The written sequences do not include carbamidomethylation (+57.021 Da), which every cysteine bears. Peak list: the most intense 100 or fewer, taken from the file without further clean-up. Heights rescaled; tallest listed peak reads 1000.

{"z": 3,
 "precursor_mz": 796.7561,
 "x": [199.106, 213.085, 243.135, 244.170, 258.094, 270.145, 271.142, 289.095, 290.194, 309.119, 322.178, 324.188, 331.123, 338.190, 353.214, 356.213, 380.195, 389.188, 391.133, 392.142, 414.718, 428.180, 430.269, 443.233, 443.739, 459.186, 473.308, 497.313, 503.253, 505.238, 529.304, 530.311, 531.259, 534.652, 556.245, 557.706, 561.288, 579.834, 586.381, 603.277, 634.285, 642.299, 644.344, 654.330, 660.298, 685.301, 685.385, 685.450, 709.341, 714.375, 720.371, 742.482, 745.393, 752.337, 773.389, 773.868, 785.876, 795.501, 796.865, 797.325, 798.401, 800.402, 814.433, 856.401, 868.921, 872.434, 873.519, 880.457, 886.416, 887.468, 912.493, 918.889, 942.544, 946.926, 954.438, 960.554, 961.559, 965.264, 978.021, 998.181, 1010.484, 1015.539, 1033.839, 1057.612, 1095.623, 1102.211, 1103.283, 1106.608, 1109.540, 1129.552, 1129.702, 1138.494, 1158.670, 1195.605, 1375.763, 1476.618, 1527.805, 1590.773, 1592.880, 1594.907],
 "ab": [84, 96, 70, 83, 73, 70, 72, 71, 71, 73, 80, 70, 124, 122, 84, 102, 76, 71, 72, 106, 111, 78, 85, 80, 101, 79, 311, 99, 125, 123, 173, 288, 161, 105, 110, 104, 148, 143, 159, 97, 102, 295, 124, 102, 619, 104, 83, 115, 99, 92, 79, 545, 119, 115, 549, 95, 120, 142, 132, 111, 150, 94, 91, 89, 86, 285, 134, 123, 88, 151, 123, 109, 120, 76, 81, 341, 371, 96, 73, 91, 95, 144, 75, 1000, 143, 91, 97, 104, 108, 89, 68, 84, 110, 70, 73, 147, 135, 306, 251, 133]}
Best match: IELCSGLLEGGTTPSMGVLQVVK
Probability correct: 99%
Modifications: only the fixed ones; Chemical formula: C103H178N26O34S2; Bond coverage: 14 of 22; Measured neutral mass: 2387.246 Da; Order not fixed by the main ion series: I1-E2, C4-S5, L8-G11, Q20-K23
Marked peaks: y4+ = 473.308, y5+ = 586.381, y6+ = 685.450, y7+ = 742.482, y8+ = 873.519, y9+ = 960.554, y10+ = 1057.612, y10++ = 529.304, y11+ = 1158.670, y11++ = 579.834, b2+ = 243.135, b3+ = 356.213, b5+ = 603.277, b6+ = 660.298, b7+ = 773.389, b11+ = 1129.552, y9-H2O+ = 942.544, b6-H2O+ = 642.299, a7+ = 745.393, y9+ isotope = 961.559

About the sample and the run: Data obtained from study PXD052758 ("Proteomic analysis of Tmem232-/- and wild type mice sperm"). Organism: Mus musculus. Experimental condition: material: sperm from caudal epididymis; time: 8 weeks old; multiplexed genotypes: Tmem232 knockout and wild type. Digestion: trypsin. Measurements were performed with timsTOF Pro as the instrument. Charge deconvolution was applied to those fragments whose charge was readable.